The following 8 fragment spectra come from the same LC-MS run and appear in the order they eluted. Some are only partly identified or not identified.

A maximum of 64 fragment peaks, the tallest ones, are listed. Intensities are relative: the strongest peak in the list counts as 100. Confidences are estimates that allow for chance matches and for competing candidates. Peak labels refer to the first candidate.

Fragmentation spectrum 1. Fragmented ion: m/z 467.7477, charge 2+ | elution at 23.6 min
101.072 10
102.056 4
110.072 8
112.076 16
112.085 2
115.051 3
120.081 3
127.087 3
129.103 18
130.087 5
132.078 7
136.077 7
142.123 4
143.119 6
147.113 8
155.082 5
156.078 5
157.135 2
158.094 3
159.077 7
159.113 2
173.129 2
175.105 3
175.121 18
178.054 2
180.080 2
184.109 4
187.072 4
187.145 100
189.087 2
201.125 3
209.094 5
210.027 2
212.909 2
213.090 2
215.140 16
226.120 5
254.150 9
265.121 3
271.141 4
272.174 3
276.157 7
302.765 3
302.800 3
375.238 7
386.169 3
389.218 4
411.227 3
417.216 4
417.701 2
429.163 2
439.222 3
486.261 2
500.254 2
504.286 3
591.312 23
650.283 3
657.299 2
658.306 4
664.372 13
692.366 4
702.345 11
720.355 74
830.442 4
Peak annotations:
m/z 102.056: immonium E
m/z 158.094: y1-NH3+
m/z 173.129: internal TV-CO
m/z 175.121: y1+
m/z 187.145: a2+
m/z 201.125: internal TV
m/z 215.140: b2+
m/z 375.238: y3+
m/z 504.286: y4+
m/z 591.312: y5+
m/z 702.345: y6-H2O+
m/z 720.355: y6+
Suggested sequence: TIESETVR - good, 95%
Mods: none; Molecular formula: C38H67N11O16; Theoretical neutral mass: 933.4767 Da; Share of listed intensity explained: 52%; Bond coverage: 5 of 7; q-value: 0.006; Species: Rattus norvegicus

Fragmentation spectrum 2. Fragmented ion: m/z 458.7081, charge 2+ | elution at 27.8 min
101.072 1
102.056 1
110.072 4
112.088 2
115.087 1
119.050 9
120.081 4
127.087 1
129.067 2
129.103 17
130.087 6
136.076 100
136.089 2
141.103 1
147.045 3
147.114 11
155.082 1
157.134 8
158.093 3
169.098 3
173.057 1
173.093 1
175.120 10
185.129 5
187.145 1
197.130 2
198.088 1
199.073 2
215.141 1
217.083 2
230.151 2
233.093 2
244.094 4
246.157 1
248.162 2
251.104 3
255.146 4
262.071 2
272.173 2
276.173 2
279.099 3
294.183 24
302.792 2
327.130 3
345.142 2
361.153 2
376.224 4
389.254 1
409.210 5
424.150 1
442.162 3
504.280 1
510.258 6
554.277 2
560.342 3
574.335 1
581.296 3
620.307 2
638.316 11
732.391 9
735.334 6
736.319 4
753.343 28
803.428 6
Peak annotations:
m/z 101.072: immonium Q
m/z 102.056: immonium E
m/z 129.103: y1-H2O+
m/z 130.087: y1-NH3+
m/z 136.076: immonium Y
m/z 147.114: y1+
m/z 244.094: internal DQ
m/z 251.104: a2+
m/z 279.099: b2+
m/z 510.258: y4+
m/z 620.307: y5-H2O+
m/z 638.316: y5+
m/z 735.334: y6-H2O+
m/z 736.319: y6-NH3+
m/z 753.343: y6+
Suggested sequence: YDQEAYK - fair, 70%

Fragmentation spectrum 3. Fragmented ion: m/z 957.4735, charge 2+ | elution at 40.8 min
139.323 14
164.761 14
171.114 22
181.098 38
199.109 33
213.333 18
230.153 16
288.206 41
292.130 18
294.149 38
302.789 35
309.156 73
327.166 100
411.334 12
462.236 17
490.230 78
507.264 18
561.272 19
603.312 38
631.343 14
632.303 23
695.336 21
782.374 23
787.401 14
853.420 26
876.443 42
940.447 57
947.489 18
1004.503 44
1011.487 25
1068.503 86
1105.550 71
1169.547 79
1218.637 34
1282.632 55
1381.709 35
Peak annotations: none
Suggested sequence: none found

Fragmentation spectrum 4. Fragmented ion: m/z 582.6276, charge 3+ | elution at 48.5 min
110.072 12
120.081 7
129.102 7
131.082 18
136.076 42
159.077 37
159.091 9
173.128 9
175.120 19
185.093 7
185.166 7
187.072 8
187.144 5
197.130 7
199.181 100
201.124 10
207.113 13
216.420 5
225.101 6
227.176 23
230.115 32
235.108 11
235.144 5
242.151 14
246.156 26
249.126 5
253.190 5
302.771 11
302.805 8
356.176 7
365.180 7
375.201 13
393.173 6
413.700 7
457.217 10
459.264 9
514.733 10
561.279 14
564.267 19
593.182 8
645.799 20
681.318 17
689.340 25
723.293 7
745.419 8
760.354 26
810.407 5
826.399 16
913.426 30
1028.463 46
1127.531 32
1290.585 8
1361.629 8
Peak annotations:
m/z 129.102: b2++
m/z 159.091: immonium W
m/z 175.120: y1+
m/z 246.156: y2+
m/z 645.799: y12++
m/z 681.318: y13++
m/z 1290.585: y12+
m/z 1361.629: y13+
Suggested sequence: KKGAAWEEPSSGNGTAR - speculative, 25%

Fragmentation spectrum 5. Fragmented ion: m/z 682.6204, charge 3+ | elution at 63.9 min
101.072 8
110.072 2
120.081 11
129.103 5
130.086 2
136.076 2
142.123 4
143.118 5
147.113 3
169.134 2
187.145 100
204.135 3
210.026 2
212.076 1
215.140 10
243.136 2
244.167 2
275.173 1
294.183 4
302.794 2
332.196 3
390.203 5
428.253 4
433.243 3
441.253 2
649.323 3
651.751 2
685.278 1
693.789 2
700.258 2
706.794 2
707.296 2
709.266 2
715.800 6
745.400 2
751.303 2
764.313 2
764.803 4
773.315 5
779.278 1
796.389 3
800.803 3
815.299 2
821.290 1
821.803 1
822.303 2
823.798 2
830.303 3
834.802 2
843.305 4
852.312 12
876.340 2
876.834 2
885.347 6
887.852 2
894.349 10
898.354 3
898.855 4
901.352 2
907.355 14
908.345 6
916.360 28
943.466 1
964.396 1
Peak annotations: none
Suggested sequence: no confident match

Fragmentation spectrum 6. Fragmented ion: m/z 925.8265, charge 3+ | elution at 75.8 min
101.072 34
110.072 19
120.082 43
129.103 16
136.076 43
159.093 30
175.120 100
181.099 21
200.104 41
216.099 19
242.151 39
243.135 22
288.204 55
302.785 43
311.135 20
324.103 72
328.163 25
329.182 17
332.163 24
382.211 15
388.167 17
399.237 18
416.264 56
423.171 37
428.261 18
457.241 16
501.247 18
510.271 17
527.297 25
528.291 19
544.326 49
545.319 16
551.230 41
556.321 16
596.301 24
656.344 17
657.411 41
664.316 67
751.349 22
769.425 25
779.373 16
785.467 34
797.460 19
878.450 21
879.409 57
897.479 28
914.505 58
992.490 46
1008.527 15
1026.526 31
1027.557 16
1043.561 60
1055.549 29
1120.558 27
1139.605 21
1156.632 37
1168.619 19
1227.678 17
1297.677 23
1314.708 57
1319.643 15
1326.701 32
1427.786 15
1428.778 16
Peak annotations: none
Suggested sequence: no confident match

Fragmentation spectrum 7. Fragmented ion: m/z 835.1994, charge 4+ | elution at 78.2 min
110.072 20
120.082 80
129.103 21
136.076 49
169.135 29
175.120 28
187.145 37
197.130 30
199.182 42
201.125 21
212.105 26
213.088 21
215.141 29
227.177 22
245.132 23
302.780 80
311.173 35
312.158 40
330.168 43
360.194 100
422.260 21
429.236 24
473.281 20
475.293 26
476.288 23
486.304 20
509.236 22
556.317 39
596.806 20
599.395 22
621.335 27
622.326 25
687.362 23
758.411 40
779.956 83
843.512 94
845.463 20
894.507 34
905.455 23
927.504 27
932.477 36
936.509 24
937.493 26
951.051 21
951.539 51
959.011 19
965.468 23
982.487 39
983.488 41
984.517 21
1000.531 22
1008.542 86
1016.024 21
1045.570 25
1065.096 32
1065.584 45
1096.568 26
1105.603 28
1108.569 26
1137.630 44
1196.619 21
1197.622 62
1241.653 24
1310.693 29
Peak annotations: none
Suggested sequence: no reliable match

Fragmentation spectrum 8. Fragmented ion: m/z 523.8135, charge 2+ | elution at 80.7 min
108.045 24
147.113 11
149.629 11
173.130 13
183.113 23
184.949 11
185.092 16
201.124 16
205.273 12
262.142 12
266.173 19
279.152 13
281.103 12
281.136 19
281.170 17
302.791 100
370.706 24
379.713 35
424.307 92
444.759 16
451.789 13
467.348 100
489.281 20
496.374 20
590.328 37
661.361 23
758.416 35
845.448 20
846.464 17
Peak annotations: none
Suggested sequence: none found
Seems to contain ions of: LSSPATLNSR [z=2] - b2+ 201.124, y4+ 489.281, y5+ 590.328, y6+ 661.361, y7+ 758.416, y8+ 845.448

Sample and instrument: The study covers Mus musculus and Rattus norvegicus. The protein sample was treated with trypsin for digestion. Ions fragmented via HCD.